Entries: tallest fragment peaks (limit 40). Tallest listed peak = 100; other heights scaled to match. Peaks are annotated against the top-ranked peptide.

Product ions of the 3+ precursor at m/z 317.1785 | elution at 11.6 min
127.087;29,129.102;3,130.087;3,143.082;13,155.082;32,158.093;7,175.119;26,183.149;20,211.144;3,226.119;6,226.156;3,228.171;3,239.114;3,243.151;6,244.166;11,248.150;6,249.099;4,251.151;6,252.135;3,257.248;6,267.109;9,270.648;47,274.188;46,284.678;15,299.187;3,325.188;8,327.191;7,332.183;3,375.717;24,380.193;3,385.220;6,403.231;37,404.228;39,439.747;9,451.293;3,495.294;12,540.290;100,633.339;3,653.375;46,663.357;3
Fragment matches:
internal-GP-CO	127.087
b2	143.082
internal-GP	155.082
y1-NH3	158.093
y1	175.119
internal-PL-CO	183.149
internal-PL	211.144
internal-AGP	226.119
internal-HE-CO	239.114
internal-HE-H2O	249.099
internal-LH	251.151
internal-HE	267.109
y4++	270.648
y2	274.188
y5++	327.191
y6++	375.717
internal-LHE	380.193
y3-H2O	385.220
y3	403.231
y7++	404.228
y8++	439.747
y4	540.290
y5	653.375
Candidate sequences:
  AAGPLHEVR, 0.99
PTMs: none
Elemental formula: C41H68N14O12
Monoisotopic mass: 948.5141 Da
Precursor error: -0.5 ppm
Matched intensity: 85%
Bond coverage: 8 of 8
From protein: Host attachment protein (THSYN_26030, A0A2K8UET4)
Organism: Candidatus Thiodictyon
Measured neutral mass: 948.514 Da
Residues whose order the peaks leave open: none

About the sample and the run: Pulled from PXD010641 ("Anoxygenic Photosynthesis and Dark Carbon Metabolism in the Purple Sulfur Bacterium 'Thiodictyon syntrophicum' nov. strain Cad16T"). Sample organism: Candidatus Thiodictyon syntrophicum str. Cad16. Conditions of this sample: strain: Cad16T; genome: GCA_002813775.1; material: cells from in situ dialysis bag culture; medium: autotrophic Pfennig's medium II; setting: Lake Cadagno chemocline, in situ. Protein cleavage by trypsin. Acquired on Q Exactive with HCD.